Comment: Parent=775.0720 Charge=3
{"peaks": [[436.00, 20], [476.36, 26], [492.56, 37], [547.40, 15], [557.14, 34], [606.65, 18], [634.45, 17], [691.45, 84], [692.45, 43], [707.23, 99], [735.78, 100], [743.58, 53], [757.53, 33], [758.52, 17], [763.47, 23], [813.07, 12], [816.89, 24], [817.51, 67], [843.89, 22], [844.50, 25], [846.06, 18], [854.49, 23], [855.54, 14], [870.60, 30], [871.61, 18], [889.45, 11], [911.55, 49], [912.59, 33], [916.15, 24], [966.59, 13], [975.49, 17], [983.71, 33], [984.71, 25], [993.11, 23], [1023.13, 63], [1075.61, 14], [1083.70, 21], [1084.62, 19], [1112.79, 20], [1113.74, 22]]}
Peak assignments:
ion	m/z
y4	476.36
y5	547.40
y6	634.45
y7	691.45
y8	854.49
y9	911.55
y11	1083.70
y12^2	606.65
b5	757.53
b6	870.60
b6^2	436.00
b7	983.71
b8	1112.79
b11^2	707.23
b12^2	735.78
b13^2	816.89
y7 iso1	692.45
b5 iso1	758.52
y8 iso1	855.54
b6 iso1	871.61
y9 iso1	912.59
b7 iso1	984.71
Plausible peptides:
1. [+229.1629]-SPITELLEQN[+0.9840]GGYGSATLSR: 35%
2. another sequence or form: 65%

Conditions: Material from Homo sapiens was analysed. Experimental condition: run type: fraction series; strain: Jurkat; material: cells; health: T-cell acute lymphoblastic leukemia cell line; time: 4 hours; tmt channels: vehicle (DMSO) x3, ALV1 1 µM, ALV2 1 µM; fraction: 20. Digestion of the proteins employed trypsin. The mass spectrometer used was Orbitrap Fusion Lumos, with CID as the fragmentation method. Expect fragment mass errors of up to 0.5 m/z.